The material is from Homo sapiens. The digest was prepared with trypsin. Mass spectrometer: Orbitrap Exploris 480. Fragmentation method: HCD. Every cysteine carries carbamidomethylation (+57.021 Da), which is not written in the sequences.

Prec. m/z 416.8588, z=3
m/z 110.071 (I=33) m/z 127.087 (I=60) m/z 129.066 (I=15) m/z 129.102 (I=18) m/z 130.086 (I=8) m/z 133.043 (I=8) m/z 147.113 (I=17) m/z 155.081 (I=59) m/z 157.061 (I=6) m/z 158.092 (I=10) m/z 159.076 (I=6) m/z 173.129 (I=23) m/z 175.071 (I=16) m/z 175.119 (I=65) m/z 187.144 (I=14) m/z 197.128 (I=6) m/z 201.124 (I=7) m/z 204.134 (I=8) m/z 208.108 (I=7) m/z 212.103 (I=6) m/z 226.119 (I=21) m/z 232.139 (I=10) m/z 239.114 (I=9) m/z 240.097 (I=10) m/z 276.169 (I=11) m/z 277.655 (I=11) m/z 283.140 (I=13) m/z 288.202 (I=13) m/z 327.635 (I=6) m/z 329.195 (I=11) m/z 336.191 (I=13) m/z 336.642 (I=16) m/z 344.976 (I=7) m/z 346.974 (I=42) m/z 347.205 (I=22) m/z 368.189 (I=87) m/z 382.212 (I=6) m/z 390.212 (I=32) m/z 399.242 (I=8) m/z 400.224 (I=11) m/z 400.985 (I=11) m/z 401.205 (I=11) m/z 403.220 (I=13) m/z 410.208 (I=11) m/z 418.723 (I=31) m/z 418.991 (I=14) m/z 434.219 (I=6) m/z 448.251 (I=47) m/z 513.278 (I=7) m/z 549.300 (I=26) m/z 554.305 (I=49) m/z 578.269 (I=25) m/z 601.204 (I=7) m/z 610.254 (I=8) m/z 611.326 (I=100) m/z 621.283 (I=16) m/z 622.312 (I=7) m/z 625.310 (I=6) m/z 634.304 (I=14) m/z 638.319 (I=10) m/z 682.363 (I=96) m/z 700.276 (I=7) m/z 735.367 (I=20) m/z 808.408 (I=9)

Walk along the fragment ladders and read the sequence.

With m/z 416.8588 and charge 3+, the precursor has a neutral mass of 1247.555 Da.

Reading from the C-terminal end, the y series starts at water plus a proton (19.018):
y1 175.119: +156.101 = R
y2 276.169: +101.050 = T
y3 347.205: +71.036 = A
y4 448.251: +101.046 = T
y5 549.300: +101.049 = T
y7 808.408: +259.108 = maybe C(+57.02) + V, or M + Q; order not shown
MH+ minus the last y ion: 440.15 = an open gap

b series, read from the N-terminus, beginning at a proton (1.007):
b? 601.204: +600.197 = an open gap
b? 700.276: +99.072 = V

Between the cleavages of b 601.204 and y 808.408, by the precursor mass: 160.04 = C(+57.02)

These singly charged ions give only part of the sequence: (440.15 Da)CVTTATR.

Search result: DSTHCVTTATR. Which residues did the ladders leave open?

440.15 Da is DSTH, whose residues add up to 440.166.
Calculated mass 1247.556 Da; observed 1247.555 Da.

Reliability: secure
What each peak is: immonium H = 110.071; immonium C(cam) = 133.043; y1-NH3 = 158.092; a2 = 175.071; y1 = 175.119; y2 = 276.169; y3-H2O = 329.195; y3 = 347.205; y4 = 448.251; y5 = 549.300; b5 = 601.204; b6 = 700.276; y7 = 808.408